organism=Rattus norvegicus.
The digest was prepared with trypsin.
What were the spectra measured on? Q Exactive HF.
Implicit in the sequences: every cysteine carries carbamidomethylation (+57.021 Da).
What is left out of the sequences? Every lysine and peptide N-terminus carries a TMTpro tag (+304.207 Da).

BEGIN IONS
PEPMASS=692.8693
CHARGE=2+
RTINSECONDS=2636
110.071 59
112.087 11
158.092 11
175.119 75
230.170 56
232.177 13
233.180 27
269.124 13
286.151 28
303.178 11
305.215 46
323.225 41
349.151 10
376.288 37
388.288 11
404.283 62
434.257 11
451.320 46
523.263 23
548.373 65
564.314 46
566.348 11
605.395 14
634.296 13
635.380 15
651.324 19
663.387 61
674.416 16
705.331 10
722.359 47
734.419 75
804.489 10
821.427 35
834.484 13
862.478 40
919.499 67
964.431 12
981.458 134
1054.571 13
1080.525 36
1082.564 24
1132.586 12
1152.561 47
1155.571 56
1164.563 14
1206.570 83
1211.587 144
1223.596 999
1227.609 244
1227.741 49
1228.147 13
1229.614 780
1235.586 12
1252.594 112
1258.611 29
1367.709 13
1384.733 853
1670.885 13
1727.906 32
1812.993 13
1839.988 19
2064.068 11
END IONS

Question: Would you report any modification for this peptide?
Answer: No, none.

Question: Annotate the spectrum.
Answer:
  175.12 y1 +R
  303.18 y2 +Q
  523.26 y4 +GY
  651.32 y5 +Q
  722.36 y6 +A
  821.43 y7 +V
  981.46 y8 +C
  404.28 b1 +V
  564.31 b2 +C
  663.39 b3 +V
  734.42 b4 +A
  862.48 b5 +Q
  919.50 b6 +G
  1082.56 b7 +Y
  158.09 y1-NH3
  286.15 y2-NH3
  634.30 y5-NH3
  705.33 y6-NH3
  964.43 y8-NH3
  376.29 a1
  834.48 a5
  1054.57 a7
  1384.73 p
  112.09 R-NH3 immonium
  305.22 whole tag

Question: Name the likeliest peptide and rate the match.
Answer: VCVAQGYQR
Chance of being right: 0.99
Not ruled out: nothing close

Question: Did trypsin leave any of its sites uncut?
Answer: None were missed.

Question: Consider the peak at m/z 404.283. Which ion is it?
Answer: The ion b1 gives the peak at m/z 404.283; it corresponds to the first residue (V), charge 1+.

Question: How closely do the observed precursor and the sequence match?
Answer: From the calculated m/z, 692.8700, an error of -0.9 ppm follows.

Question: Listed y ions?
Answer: y1, y2, y4, y5, y6, y7 and y8.